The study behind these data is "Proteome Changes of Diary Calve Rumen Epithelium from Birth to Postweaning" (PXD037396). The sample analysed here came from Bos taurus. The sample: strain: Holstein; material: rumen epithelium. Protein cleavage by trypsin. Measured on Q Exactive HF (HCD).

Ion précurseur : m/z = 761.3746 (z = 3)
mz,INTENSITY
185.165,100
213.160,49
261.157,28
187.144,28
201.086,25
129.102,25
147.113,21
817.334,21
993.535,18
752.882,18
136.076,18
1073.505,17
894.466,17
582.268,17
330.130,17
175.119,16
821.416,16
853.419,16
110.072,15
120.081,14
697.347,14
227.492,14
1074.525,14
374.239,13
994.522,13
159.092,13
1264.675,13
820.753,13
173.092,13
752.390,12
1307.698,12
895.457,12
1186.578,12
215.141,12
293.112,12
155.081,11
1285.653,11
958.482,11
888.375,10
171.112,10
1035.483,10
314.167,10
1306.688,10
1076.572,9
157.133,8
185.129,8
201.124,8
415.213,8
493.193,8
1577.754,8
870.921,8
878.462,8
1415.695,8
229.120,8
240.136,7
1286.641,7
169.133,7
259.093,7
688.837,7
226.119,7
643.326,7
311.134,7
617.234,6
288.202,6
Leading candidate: LVAEEYYEVLDHC(+57.02)SSILNK
Confidence in the match: confident, 99%
Competing matches: none
Molecular formula: C101H156N24O34S
Precursor error: +3.6 ppm
Bonds covered: 11 of 18
Neutral mass: 2281.102 Da
Order not fixed by the main ion series: L1-V2, A3-E5, Y7-E8, C13-I16
Peak labels: 185.17 (a2) | 213.16 (b2) | 261.16 (y2) | 129.10 (y1-H2O) | 147.11 (y1) | 136.08 (imm(Y)) | 1073.51 (y9) | 330.13 (int(AEE)) | 821.42 (y7) | 110.07 (imm(H)) | 374.24 (y3) | 1186.58 (y10) | 1285.65 (y11) | 958.48 (y8) | 1035.48 (y17 2+) | 493.19 (int(AEEY)) | 1577.75 (y13) | 870.92 (y14 2+) | 643.33 (y11 2+)